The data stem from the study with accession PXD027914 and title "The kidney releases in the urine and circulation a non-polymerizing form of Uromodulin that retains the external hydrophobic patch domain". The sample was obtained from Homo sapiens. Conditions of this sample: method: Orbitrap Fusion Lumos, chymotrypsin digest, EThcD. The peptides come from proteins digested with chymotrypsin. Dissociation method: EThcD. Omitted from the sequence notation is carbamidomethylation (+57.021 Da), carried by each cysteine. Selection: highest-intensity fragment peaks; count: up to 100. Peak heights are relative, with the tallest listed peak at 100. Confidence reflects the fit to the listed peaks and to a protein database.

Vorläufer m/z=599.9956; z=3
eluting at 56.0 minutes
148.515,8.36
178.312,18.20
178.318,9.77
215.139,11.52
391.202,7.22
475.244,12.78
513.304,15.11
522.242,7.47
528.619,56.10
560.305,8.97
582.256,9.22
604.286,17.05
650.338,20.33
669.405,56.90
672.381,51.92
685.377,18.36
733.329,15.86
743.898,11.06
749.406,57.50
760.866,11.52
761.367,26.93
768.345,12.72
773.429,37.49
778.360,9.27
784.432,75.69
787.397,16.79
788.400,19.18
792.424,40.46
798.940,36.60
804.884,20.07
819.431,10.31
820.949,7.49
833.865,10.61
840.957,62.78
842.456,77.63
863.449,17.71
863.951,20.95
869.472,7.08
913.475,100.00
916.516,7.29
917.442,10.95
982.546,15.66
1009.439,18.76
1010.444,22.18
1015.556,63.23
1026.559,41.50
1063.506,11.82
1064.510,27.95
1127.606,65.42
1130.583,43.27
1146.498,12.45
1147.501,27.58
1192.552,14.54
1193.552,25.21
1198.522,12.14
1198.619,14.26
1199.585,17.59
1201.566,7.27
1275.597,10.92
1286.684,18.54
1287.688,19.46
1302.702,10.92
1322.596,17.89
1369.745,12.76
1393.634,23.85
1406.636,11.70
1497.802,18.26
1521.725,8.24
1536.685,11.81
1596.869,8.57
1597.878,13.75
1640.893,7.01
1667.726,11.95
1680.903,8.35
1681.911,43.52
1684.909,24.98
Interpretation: TLPPSRDELTKNQVSL
Match confidence: high, 99%
Mods: none; Formula: C77H132N22O27; Theoretical neutral mass: 1796.9632 Da; Bonds covered: 14 of 15; Order not shown by the fragments: P4-S5
Peak assignments: c8 = 913.475 | c15 2+ = 842.456 | c7 = 784.432 | c10 = 1127.606 | z9 = 1015.556 | z15 2+ = 840.957 | c13 2+ = 749.406 | c6 = 669.405 | y14 3+ = 528.619 | z6 = 672.381 | z15+H = 1681.911 | z10 = 1130.583 | c9 = 1026.559 | y14 2+ = 792.424 | z7 = 773.429 | c14 2+ = 798.940 | z11+H = 1287.688 | z11 = 1286.684 | c12 2+ = 685.377 | c13 = 1497.802 | c5 = 513.304 | c14 iso1 = 1597.878 | c12 = 1369.745 | b2 = 215.139 | y13 2+ = 743.898 | y11 = 1302.702 | y5 = 560.305 | c14 = 1596.869 | z15 = 1680.903